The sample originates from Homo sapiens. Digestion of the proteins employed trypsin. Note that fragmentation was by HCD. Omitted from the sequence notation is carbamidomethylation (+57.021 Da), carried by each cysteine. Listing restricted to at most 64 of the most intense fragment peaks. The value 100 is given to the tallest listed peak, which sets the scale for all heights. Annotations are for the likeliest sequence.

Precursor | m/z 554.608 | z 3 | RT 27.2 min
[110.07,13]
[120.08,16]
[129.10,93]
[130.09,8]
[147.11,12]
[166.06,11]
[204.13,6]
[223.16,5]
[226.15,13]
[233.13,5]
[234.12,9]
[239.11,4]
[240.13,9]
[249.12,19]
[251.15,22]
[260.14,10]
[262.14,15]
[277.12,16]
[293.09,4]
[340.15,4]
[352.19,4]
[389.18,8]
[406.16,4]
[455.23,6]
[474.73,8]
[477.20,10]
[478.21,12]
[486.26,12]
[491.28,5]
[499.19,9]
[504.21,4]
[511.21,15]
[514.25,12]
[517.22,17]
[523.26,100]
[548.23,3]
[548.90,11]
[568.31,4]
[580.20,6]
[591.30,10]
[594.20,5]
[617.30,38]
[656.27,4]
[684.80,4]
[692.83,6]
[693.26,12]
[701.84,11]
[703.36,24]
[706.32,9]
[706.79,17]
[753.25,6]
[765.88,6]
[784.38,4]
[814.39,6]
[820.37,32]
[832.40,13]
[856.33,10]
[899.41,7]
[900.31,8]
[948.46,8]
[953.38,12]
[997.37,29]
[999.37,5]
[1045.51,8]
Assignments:
147.11 y1 +K
262.14 y2 +D
478.21 y4 +SE
591.30 y5 +I
706.32 y6 +D
820.37 y7 +N
948.46 y8 +K
474.73 y8²⁺
1045.51 y9 +P
523.26 y9²⁺
701.84 y12²⁺ +ELD
765.88 y13²⁺ +K
260.14 b2 +MK
389.18 b3 +E
617.30 b5 +LD
129.10 y1-H2O
130.09 y1-NH3
514.25 y9-H2O²⁺
692.83 y12-H2O²⁺
455.23 internal DPKN
486.26 internal KELD
568.31 internal PKNDI
Top hit: MKELDPKNDISEDK
Estimated confidence: 0.99
Mods: none | Molecular formula: C69H116N18O27S | Monoisotopic mass: 1660.7978 Da | From protein: Endothelial zinc finger protein induced by tumor necrosis factor alpha (ZNF71, Q9NQZ8) | Taxon: Homo sapiens | Measured neutral mass: 1660.802 Da | Order taken from the database: L4-D5, S11-E12